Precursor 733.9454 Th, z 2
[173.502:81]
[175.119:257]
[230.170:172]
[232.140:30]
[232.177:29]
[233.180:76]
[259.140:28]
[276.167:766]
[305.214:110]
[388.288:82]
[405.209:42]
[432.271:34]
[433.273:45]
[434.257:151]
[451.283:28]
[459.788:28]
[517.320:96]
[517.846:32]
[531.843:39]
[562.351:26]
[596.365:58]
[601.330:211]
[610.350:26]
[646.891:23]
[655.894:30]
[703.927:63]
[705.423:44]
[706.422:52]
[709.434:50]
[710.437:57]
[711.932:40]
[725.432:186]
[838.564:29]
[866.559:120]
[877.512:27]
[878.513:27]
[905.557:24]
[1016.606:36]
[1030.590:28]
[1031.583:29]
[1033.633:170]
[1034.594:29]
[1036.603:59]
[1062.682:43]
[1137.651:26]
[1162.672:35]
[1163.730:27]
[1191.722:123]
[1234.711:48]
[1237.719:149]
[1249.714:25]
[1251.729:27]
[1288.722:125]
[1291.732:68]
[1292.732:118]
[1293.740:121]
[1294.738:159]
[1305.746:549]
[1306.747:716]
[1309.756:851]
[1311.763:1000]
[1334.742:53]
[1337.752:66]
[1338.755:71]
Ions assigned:
mz,ion
276.167,y2
175.119,y1
601.330,y5
725.432,parent-17^2
1033.633,y6
434.257,b1
1191.722,b5
866.559,b2
305.214,cleaved tag
517.320,y6^2
596.365,b5^2
1062.682,b4
405.209,y3
531.843,b4^2
1016.606,y6-17
838.564,a2
259.140,y2-17
1163.730,a5
646.891,b6^2
Assignment: [TMTpro]-EK[TMTpro]PVETR [95%]
Elemental formula: C52[13C]14H113N13[15N]4O19; Monoisotopic mass: 1465.8750 Da; Bond coverage: 5 of 6; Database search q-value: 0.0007; Source protein: Tropomodulin-2 (Tmod2, P70566)

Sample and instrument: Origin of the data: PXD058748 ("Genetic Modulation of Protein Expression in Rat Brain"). The material is from Rattus norvegicus. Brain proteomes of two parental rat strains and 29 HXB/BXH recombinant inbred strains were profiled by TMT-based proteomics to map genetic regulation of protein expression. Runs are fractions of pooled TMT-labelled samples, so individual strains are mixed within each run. Recorded for this sample: material: whole brain. Cleavage enzyme: trypsin. Acquisition: HCD on Orbitrap Fusion.